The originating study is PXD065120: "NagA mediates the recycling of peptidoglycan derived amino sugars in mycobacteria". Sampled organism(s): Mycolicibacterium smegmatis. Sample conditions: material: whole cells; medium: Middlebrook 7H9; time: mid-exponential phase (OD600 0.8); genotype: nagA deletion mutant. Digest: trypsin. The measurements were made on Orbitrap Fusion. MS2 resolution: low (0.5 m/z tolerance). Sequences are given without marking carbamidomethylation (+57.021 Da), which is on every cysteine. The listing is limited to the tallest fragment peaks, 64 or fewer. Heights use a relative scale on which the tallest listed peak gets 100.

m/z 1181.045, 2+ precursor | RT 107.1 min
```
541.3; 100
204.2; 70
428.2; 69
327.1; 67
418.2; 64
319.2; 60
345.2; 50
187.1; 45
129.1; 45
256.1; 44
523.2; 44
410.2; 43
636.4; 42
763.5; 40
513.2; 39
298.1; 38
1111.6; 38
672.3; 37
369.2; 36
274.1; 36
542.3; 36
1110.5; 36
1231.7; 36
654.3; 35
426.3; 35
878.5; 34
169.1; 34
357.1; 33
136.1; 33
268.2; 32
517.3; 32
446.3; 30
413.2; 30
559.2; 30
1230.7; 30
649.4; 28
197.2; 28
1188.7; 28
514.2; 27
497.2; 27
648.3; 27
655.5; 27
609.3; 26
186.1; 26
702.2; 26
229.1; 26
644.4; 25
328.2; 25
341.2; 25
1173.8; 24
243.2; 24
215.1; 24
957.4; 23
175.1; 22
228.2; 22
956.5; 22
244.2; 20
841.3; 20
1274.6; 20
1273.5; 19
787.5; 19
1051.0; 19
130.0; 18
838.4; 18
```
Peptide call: VDTNFDPLGEYPGDFWVYAR
Posterior probability: 90%
Other contenders: INGTATILSDADYFDDMVVDGK isolated at M+1, 5%
More than one sequence is compatible with the scan.
Calculated mass: 2360.0750 Da | Explained intensity: 19% | Cleavages seen: 7 of 19 | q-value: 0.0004 | From protein: Citrate (Pro-3S)-lyase (MSMEI_6464, I7FNQ4) | Protein positions: 169-188 | Measured neutral mass: 2360.075 Da | Residues the ladder does not order: V1-D2, T3-G9, P12-G13, F15-A19
Annotated peaks under the best match:
imm. Y: 136.1
y1: 175.1
a2: 187.1
b2-H2O: 197.2
b2: 215.1
y2-H2O: 228.2
y2-NH3: 229.1
b3-H2O: 298.1
b4-NH3: 413.2
b5-H2O: 559.2
y11++: 702.2
y6: 841.3
y7: 956.5
y9: 1110.5
y10: 1273.5